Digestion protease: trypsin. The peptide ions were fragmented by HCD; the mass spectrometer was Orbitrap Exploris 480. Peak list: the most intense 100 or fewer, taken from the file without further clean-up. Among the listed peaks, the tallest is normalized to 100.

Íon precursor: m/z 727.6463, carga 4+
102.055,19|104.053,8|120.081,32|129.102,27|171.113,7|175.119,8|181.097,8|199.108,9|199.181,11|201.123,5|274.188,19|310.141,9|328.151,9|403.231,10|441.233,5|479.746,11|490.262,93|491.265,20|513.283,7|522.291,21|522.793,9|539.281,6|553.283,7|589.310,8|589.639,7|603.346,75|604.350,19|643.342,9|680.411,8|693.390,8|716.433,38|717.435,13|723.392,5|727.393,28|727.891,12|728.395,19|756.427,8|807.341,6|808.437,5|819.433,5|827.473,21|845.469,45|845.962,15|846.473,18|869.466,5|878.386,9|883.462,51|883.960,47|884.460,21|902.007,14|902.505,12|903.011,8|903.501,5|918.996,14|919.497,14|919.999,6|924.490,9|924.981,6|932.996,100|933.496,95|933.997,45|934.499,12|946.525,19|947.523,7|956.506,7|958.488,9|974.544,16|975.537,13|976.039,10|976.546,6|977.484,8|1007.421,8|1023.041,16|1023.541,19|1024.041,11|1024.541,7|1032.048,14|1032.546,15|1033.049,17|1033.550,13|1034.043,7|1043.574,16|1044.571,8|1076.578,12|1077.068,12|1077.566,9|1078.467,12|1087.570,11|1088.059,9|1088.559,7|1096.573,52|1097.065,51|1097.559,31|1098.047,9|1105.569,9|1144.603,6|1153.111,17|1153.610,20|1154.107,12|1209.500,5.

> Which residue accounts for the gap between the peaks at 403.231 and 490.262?
The two peaks differ by 87.031; this matches serine (S), residue mass 87.032.

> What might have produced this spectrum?
KAKDAELSDFIYRVEVPTELISEVR (99%)

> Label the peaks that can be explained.
932.996 [b16(2+)], 933.496 [b16(2+) iso1], 490.262 [y4], 603.346 [y5], 1096.573 [b19(2+)], 883.462 [b15(2+)], 1097.065 [b19(2+) iso1], 883.960 [b15(2+) iso1], 933.997 [b16(2+) iso2], 845.469 [y7], 716.433 [y6], 120.081 [immonium F], 1097.559 [b19(2+) iso2], 522.291 [y9(2+)], 884.460 [b15(2+) iso2], 491.265 [y4 iso1], 1153.610 [b20(2+) iso1], 274.188 [y2], 604.350 [y5 iso1], 946.525 [y8], 1023.541 [b18-H2O(2+) iso1], 102.055 [immonium E], 846.473 [y7 iso1], 1033.049 [b18(2+) iso2], 1153.111 [b20(2+)], 1043.574 [y9], 1023.041 [b18-H2O(2+)], 1032.546 [b18(2+) iso1], 1032.048 [b18(2+)], 902.007 [y15(2+)], 717.435 [y6 iso1], 1033.550 [b18(2+) iso3], 934.499 [b16(2+) iso3], 1076.578 [y18(2+)], 902.505 [y15(2+) iso1], 1154.107 [b20(2+) iso2], 479.746 [b9(2+)], 1024.041 [b18-H2O(2+) iso2], 1087.570 [b19-H2O(2+)], 403.231 [y3], 310.141 [internal PTE-H2O], 924.490 [b16-NH3(2+)], 958.488 [b9], 643.342 [b6], 199.108 [internal PT], 328.151 [internal PTE], 522.793 [y9(2+) iso1], 181.097 [internal PT-H2O], 1044.571 [y9 iso1], 756.427 [b7], 589.310 [b15(3+)], 903.011 [y15(2+) iso2], 175.119 [y1], 171.113 [internal PT-CO], 513.283 [y9-H2O(2+)], 553.283 [b10(2+)], 947.523 [y8 iso1], 589.639 [b15(3+) iso1], 1024.541 [b18-H2O(2+) iso3], 441.233 [internal PTEL], 723.392 [precursor-NH3(4+)], 201.123 [internal LS]
Probable second peptide in the scan: VRLPDVFFMAEAYNDHMK (3+, m/z 728.35): 680.411 [b6], 807.341 [y6], 878.386 [y7], 974.544 [b8], 1007.421 [y8], 1078.467 [y9], 1209.500 [y10]